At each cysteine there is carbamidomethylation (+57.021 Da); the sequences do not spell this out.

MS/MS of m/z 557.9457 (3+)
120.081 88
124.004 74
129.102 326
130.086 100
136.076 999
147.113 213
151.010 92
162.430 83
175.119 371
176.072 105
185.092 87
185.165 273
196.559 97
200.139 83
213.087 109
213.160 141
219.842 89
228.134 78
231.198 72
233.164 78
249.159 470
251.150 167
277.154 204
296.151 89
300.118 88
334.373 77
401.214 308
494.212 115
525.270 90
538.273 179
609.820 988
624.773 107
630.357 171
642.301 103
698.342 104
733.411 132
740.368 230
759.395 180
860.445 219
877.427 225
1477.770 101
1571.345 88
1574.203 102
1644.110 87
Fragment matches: 136.08 [imm. Y], 249.16 [a2], 175.12 [y1], 401.21 [y3], 740.37 [y6], 877.43 [y7], 277.15 [b2], 538.27 [y4], 698.34 [y11^2]
Candidate peptides:
  LYLNQYHTTHPER	99%
Modifications: none | Molecular formula: C75H110N22O22 | Calculated monoisotopic mass: 1670.8165 Da | Share of listed intensity explained: 38% | Bonds covered: 6 of 12 | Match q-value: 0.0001 | Source protein: GDP-mannose pyrophosphorylase Aa (GMPPA, A0A671XDT0) | Residues: 290-302 | Observed mass: 1670.815 Da | Order not shown by the fragments: L1-Y2, L3-Y6, P11-E12

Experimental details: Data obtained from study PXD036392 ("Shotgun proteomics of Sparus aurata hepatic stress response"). The origin of the sample is Sparus aurata. Recorded for this sample: material: liver; trial: overcrowding; time: 54 days. The enzyme used for digestion was trypsin. Spectra were acquired on Q Exactive.